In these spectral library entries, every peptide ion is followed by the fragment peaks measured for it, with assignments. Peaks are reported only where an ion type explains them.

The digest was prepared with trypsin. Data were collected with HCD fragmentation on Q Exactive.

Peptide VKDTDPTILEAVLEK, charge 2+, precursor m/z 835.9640
{1112.653, 21} (y(10))
{801.468, 9} (y(7))
{559.349, 7} (y(5))
{559.271, 10} (b(5))
{488.307, 6} (y(4))
{460.200, 9} (int. KDTD)
{389.240, 8} (y(3))
{343.198, 9} (b(3))
{325.186, 5} (b(3)-H2O)
{276.154, 9} (y(2))
{258.146, 11} (y(2)-H2O)
{228.170, 12} (b(2))
{147.113, 15} (y(1))
{130.086, 8} (y(1)-NH3)
{129.102, 100} (y(1)-H2O)
Probability correct: 99%

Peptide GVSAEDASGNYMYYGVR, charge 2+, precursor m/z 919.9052
{1395.594, 99} (y(12))
{1280.565, 72} (y(11))
{1209.542, 100} (y(10))
{1122.508, 85} (y(9))
{1065.477, 27} (y(8))
{951.436, 35} (y(7))
{788.375, 24} (y(6))
{494.270, 21} (y(4))
{403.146, 25} (int. SAED)
{331.208, 30} (y(3))
{297.156, 18} (b(4)-H2O)
{244.129, 39} (b(3))
{226.118, 36} (b(3)-H2O)
{175.119, 36} (y(1))
{159.076, 39} (int. SA)
{157.097, 29} (b(2))
{131.081, 29} (int. SA-CO)
{129.102, 58} (a(2))
Probability correct: 99%

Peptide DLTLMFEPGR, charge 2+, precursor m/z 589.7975
{950.470, 20} (y(8))
{849.421, 16} (y(7))
{736.343, 57} (y(6))
{605.302, 68} (y(5))
{330.164, 23} (b(3))
{329.193, 64} (y(3))
{312.158, 61} (b(3)-H2O)
{229.118, 31} (b(2))
{215.138, 11} (int. LT)
{201.123, 100} (a(2))
{187.144, 26} (int. LT-CO)
{175.119, 11} (y(1))
{120.081, 28} (imm F)
{86.097, 78} (imm L/I)
Probability correct: 99%

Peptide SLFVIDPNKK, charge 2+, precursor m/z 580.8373
{960.553, 19} (y(8))
{813.485, 20} (y(7))
{714.413, 27} (y(6))
{601.332, 16} (y(5))
{486.303, 91} (y(4))
{469.277, 9} (y(4)-NH3)
{389.250, 6} (y(3))
{348.191, 26} (b(3))
{340.198, 23} (int. PNK)
{275.207, 11} (y(2))
{247.143, 16} (int. FV)
{243.147, 6} (int. NK)
{219.149, 35} (int. FV-CO)
{212.103, 15} (int. PN)
{201.123, 54} (b(2))
{173.128, 100} (a(2))
{147.113, 7} (y(1))
{130.086, 7} (y(1)-NH3)
{129.102, 20} (y(1)-H2O)
{120.081, 87} (imm F)
{87.056, 8} (imm N)
{86.097, 40} (imm L/I)
{84.081, 10} (imm K-NH3)
Probability correct: 99%

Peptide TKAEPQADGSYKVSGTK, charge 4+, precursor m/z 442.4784
{926.498, 9} (y(9))
{782.434, 17} (y(7))
{619.378, 24} (y(6))
{612.300, 18} (y(12)-NH3(2+))
{556.783, 20} (y(11)(2+))
{521.266, 22} (y(10)(2+))
{491.283, 33} (y(5))
{473.271, 9} (y(5)-H2O)
{463.750, 30} (y(9)(2+))
{430.228, 44} (b(4))
{426.230, 8} (y(8)-H2O(2+))
{412.220, 15} (b(4)-H2O)
{392.213, 31} (y(4))
{391.724, 12} (y(7)(2+))
{305.182, 9} (y(3))
{301.185, 9} (b(3))
{292.165, 13} (int. YK)
{283.174, 8} (b(3)-H2O)
{264.146, 7} (b(5)(2+))
{244.092, 8} (int. ADG)
{230.149, 14} (b(2))
{226.118, 18} (int. PQ)
{212.139, 8} (b(2)-H2O)
{200.139, 7} (int. KA)
{187.071, 14} (int. AD)
{159.076, 9} (int. GT)
{147.113, 21} (y(1))
{136.075, 24} (imm Y)
{130.086, 27} (y(1)-NH3)
{129.102, 100} (y(1)-H2O)
Probability correct: 99%

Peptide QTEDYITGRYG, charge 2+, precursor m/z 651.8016
{1174.526, 14} (y(10))
{1073.489, 37} (y(9))
{944.442, 28} (y(8))
{829.418, 54} (y(7))
{666.357, 66} (y(6))
{642.796, 18} (prec-H2O(2+))
{553.273, 100} (y(5))
{457.155, 30} (b(4)-NH3)
{456.175, 24} (b(4)-H2O)
{452.224, 32} (y(4))
{342.130, 10} (b(3)-NH3)
{341.148, 10} (b(3)-H2O)
{315.176, 12} (int. TGR)
{245.077, 19} (int. ED)
{213.087, 17} (b(2)-NH3)
{212.103, 33} (b(2)-H2O)
{136.076, 84} (imm Y)
{102.055, 32} (imm E)
{101.071, 16} (a(1))
Probability correct: 99%